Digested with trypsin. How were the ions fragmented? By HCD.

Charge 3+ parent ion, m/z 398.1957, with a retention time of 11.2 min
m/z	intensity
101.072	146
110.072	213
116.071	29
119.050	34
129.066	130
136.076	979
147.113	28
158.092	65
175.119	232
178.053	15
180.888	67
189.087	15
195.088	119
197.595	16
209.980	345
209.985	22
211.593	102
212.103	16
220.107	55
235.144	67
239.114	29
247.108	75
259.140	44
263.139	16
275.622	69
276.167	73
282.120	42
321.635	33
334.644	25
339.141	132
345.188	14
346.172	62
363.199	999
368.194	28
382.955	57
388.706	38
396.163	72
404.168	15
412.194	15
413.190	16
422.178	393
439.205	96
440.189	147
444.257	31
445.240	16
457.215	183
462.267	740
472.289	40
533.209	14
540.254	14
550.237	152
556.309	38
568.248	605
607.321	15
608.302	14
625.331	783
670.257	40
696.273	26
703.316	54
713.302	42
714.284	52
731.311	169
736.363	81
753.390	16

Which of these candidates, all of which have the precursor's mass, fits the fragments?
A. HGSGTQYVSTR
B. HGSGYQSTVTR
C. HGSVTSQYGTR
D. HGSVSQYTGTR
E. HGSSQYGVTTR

A
How many b and y ions match? 12 for A, 5 for B, 4 for C, 4 for D and 4 for E.

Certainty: secure
Assignments: 363.20 is y3, 136.08 is imm Y, 625.33 is y5, 462.27 is y4, 568.25 is b6, 422.18 is b5-H2O, 175.12 is y1, 110.07 is imm H, 731.31 is b7, 550.24 is b6-H2O, 440.19 is b5, 101.07 is imm Q, 339.14 is b4, 195.09 is b2, 211.59 is b5-H2O++, 736.36 is y6-NH3, 276.17 is y2, 275.62 is b6-H2O++, 235.14 is int YV-CO, 158.09 is y1-NH3, 346.17 is y3-NH3, 703.32 is a7, 714.28 is b7-NH3, 259.14 is y2-NH3, 713.30 is b7-H2O, 282.12 is b3, 444.26 is y4-H2O, 368.19 is y6-H2O++, 445.24 is y4-NH3, 263.14 is int YV, 753.39 is y6, 412.19 is a5, 607.32 is y5-H2O, 189.09 is int ST, 608.30 is y5-NH3, 345.19 is y3-H2O, 540.25 is a6